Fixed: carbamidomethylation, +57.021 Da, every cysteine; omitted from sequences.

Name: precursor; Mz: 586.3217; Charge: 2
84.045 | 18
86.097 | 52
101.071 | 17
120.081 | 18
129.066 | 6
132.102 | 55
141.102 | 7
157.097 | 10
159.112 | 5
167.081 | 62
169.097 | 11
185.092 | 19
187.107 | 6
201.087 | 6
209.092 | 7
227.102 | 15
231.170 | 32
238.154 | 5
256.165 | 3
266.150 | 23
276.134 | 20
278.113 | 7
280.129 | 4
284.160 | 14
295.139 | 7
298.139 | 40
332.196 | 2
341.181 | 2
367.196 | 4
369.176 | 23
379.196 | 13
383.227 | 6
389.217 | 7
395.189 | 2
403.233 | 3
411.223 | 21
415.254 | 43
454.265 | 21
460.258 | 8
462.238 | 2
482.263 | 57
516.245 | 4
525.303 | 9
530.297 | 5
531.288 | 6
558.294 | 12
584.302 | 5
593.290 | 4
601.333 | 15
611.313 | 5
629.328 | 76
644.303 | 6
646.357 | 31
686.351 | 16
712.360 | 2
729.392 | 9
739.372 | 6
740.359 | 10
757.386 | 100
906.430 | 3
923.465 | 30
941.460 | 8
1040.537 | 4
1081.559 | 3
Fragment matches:
132.102,y1 +L
231.170,y2 +V
415.254,y4 +PS
169.097,b2 +AP
298.139,b3 +E
369.176,b4 +A
482.263,b5 +L
629.328,b6 +F
757.386,b7 +Q
1040.537,b10 +PSV
525.303,y5-H2O
280.129,b3-H2O
611.313,b6-H2O
739.372,b7-H2O
740.359,b7-NH3
923.465,b9-H2O
141.102,a2
341.181,a4
454.265,a5
601.333,a6
729.392,a7
157.097,int. PS-CO
159.112,int. SV-CO
167.081,int. PS-H2O
185.092,int. PS
187.107,int. SV
201.087,int. EA
209.092,int. PE-H2O
227.102,int. PE
266.150,int. PSV-H2O
276.134,int. FQ
284.160,int. PSV
332.196,int. ALF
389.217,int. LFQ
411.223,int. PEAL
460.258,int. ALFQ
558.294,int. PEALF
686.351,int. PEALFQ
84.045,immonium E-H2O
86.097,immonium L/I
101.071,immonium Q
120.081,immonium F
Proposed peptides:
  APEALFQPSVL 99%
Matched intensity: 87%
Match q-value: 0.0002
Precursor neutral mass: 1170.629 Da
Peptide ends: one end was not made by the enzyme
Order taken from the database: A1-P2, P8-S9

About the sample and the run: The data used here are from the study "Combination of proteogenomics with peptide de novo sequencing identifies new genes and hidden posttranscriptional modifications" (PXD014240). The origin of the sample is Sordaria macrospora. Experimental condition: strain: R19027 (wild type); genotype: wild type; genome: PRJNA391581; material: mycelium; time: 7 days; medium: BMM liquid medium; method: trypsin digestion, pH 8. Cleaved with trypsin.